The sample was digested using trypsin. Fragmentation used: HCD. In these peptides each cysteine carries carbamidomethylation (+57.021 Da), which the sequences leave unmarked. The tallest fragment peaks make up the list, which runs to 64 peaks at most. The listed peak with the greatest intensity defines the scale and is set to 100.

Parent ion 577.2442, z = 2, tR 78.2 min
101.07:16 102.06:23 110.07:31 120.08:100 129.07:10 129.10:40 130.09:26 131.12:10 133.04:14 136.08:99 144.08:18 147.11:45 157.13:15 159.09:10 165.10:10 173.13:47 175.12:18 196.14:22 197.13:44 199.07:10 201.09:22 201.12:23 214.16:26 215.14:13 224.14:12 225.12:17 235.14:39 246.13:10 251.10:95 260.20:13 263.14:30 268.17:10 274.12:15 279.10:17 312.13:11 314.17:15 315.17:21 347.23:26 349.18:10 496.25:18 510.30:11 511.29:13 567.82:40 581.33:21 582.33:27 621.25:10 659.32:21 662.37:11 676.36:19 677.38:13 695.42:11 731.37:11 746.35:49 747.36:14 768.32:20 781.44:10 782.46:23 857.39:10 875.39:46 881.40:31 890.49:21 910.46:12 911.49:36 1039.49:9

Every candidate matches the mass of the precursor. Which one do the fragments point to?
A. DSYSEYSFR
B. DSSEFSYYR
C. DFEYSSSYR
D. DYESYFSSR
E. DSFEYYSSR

D. In terms of matched b and y ions, the counts are 1 for A, 1 for B, 1 for C, 7 for D and 2 for E.

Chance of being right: 99%
Matched peaks: imm(F) 120.08; imm(Y) 136.08; a2 251.10; y6 746.35; y7 875.39; imm(E) 102.06; y5 659.32; y4 496.25; y1 175.12; b2 279.10; y3 349.18; y7-H2O 857.39